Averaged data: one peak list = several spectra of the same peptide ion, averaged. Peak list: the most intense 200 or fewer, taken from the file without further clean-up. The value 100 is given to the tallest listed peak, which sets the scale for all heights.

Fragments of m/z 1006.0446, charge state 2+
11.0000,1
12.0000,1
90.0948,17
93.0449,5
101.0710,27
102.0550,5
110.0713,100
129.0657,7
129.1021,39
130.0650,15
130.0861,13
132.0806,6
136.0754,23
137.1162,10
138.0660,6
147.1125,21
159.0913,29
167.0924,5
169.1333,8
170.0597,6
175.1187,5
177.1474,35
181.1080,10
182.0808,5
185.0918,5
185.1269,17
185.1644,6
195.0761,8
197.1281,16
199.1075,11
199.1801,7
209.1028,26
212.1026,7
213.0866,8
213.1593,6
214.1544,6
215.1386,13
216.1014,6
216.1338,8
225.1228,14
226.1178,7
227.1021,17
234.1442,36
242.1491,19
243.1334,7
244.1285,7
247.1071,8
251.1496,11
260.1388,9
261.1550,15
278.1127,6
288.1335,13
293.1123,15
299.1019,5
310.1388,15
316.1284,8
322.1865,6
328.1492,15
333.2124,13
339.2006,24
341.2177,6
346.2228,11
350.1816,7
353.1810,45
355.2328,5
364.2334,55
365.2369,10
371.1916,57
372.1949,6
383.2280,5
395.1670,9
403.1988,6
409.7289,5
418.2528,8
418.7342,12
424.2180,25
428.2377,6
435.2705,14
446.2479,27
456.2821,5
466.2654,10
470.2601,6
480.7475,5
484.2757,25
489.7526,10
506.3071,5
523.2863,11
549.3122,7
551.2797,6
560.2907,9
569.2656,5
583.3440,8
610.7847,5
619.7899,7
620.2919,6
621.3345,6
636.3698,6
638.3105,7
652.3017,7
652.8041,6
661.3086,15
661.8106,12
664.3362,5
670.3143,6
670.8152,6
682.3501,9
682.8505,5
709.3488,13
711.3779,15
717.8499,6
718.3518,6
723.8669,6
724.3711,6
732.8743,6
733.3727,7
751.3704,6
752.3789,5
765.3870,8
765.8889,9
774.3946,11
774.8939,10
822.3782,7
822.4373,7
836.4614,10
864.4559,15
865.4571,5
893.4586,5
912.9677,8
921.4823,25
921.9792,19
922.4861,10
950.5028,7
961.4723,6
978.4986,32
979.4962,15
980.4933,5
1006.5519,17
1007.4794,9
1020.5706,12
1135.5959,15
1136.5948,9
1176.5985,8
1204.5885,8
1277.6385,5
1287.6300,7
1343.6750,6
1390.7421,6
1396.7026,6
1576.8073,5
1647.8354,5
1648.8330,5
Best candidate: ILHAADATGREVETTLVSK
Match probability: 0.90
Mods: none
Elemental formula: C86H147N25O30
Calculated mass: 2010.0746 Da
Matched intensity: 24%
Backbone bonds with an ion: 9 of 18
Peak labels:
* 102.0550 = immonium E
* 110.0713 = immonium H
* 129.1021 = y1-H2O
* 130.0861 = y1-NH3
* 147.1125 = y1
* 199.1801 = a2
* 216.1338 = y2-H2O
* 234.1442 = y2
* 322.1865 = internal-LHA
* 333.2124 = y3
* 346.2228 = b3-H2O
* 364.2334 = b3
* 365.2369 = b3 iso1
* 395.1670 = internal-HAAD
* 435.2705 = b4
* 506.3071 = b5
* 621.3345 = b6
* 682.3501 = b13++
* 682.8505 = b13++ iso1
* 723.8669 = b14-H2O++
* 724.3711 = b14-H2O++ iso1
* 732.8743 = b14++
* 733.3727 = b14++ iso1
* 774.3946 = b15-H2O++
* 774.8939 = b15-H2O++ iso1
* 1390.7421 = y13
* 1576.8073 = y15

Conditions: The specimen is from Escherichia coli. Ion dissociation was performed by HCD.